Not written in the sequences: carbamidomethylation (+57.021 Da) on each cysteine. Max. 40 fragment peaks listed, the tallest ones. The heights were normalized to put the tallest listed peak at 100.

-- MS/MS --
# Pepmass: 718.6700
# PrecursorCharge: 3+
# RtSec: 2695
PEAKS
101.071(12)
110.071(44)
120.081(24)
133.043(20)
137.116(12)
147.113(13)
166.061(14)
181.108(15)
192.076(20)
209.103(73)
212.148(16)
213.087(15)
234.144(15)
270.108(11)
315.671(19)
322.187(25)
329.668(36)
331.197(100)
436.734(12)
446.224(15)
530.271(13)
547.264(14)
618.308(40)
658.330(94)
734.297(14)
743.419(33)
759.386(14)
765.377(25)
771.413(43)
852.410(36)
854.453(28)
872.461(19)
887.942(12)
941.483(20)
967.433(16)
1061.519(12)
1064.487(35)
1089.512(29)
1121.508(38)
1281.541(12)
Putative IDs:
1) PREFQITCGPDSFATDPSK isolated at M+1, 0.90
PTMs: only the fixed ones; Molecular formula: C93H141N25O32S; Calculated monoisotopic mass: 2151.9895 Da; Share of listed intensity explained: 71%; Cleavages seen: 14 of 18; Species: Homo sapiens; Stretches of unproven order: P1-F4, A14-T15
Explained peaks: [(331.197, "y3"), (658.330, "b5"), (771.413, "b6"), (618.308, "y6"), (1121.508, "y11"), (329.668, "b5^2+"), (852.410, "y8"), (1064.487, "y10"), (743.419, "a6"), (1089.512, "b9"), (854.453, "b7-H2O"), (765.377, "y7"), (120.081, "F immonium"), (133.043, "C(cam) immonium"), (872.461, "b7"), (967.433, "y9"), (234.144, "y2"), (213.087, "int(PD)"), (446.224, "y4"), (147.113, "y1"), (530.271, "b4"), (436.734, "b7^2+"), (101.071, "Q immonium"), (1061.519, "a9"), (1281.541, "y12"), (270.108, "int(GPD)")]

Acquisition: The sample derives from Homo sapiens. Cleaved with trypsin. Fragmentation was done with HCD.